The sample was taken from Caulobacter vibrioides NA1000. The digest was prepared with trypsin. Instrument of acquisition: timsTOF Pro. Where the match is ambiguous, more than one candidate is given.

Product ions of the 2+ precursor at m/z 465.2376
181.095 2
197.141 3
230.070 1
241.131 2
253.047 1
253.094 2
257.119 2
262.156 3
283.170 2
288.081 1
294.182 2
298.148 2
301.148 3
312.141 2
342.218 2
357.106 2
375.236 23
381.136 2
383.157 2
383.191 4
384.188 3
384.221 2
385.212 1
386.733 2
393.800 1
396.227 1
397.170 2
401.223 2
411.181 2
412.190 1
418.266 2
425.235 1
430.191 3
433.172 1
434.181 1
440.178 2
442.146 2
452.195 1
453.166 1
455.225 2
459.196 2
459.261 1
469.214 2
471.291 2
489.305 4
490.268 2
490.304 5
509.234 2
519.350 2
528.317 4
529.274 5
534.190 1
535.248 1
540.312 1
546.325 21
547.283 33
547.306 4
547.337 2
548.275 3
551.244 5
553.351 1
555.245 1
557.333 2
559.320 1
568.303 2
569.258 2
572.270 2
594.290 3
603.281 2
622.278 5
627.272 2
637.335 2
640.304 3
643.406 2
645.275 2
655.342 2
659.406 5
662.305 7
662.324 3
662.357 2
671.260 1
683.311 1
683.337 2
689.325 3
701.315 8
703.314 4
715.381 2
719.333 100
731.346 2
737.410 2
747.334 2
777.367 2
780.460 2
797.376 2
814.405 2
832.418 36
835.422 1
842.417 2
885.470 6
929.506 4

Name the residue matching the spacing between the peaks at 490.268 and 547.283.
The gap equals 57.015 and corresponds to glycine (G), which has a residue mass of 57.021.

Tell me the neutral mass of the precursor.
The m/z less the proton mass (1.00728), all multiplied by 2, is 928.461 Da.

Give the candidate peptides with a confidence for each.
PIGDGDLSR
Estimated confidence: 99%

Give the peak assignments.
262.156 [y2 +SR]; 375.236 [y3 +L]; 490.268 [y4 +D]; 547.283 [y5 +G]; 662.305 [y6 +D]; 719.333 [y7 +G]; 832.418 [y8 +I]; 383.191 [b4]; 555.245 [b6 +GD]; 529.274 [y5-H2O]; 645.275 [y6-NH3]; 701.315 [y7-H2O]; 814.405 [y8-H2O]; 288.081 [int DGD]

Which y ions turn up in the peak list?
y2, y3, y4, y5, y6, y7 and y8.